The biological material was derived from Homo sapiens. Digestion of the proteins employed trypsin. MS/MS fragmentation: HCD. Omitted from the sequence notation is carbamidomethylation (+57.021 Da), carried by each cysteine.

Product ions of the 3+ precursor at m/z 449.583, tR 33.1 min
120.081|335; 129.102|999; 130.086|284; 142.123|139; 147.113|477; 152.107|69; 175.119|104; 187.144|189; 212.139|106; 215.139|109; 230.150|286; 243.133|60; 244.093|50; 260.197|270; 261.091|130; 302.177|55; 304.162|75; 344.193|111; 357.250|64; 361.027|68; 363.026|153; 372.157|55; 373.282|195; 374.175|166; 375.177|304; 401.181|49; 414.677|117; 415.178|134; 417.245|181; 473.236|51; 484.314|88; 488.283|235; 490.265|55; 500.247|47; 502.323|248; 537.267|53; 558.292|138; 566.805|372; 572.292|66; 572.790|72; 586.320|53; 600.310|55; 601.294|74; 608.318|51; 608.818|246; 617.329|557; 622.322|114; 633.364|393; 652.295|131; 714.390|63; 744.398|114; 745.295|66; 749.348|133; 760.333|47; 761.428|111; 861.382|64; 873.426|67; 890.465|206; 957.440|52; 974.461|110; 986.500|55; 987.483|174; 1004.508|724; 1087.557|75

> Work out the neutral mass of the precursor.
(m/z − 1.00728) × 3 = 1345.727 Da.

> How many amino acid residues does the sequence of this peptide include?
11 residues in total.

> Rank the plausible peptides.
LTKNEQMELIK
How sure: very strong

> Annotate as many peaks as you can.
y1-H2O+ at 129.102, y8+ at 1004.508, y10++ at 617.329, y1+ at 147.113, y5+ at 633.364, y9++ at 566.805, TK internal at 230.150, y1-NH3+ at 130.086, y2+ at 260.197, y4+ at 502.323, y10-NH3++ at 608.818, y7+ at 890.465, y3+ at 373.282, y3++ at 187.144, y8-NH3+ at 987.483, MEL internal at 374.175, y9-NH3++ at 558.292, ME internal at 261.091, y6-NH3+ at 744.398, y6+ at 761.428, TKN internal at 344.193, b8+ at 974.461, b2+ at 215.139, TK-H2O internal at 212.139, y4-H2O+ at 484.314, EL internal at 243.133, y8-H2O+ at 986.500, b5+ at 586.320, b8-NH3+ at 957.440, y10-H2O++ at 608.318, TKNE internal at 473.236, NE internal at 244.093, KNEQ internal at 500.247

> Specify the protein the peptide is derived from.
Uronyl 2-sulfotransferase (UST, Q9Y2C2), residues 144 to 154.

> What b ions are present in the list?
b2, b5 and b8.

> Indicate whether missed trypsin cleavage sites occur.
1 missed, following K3.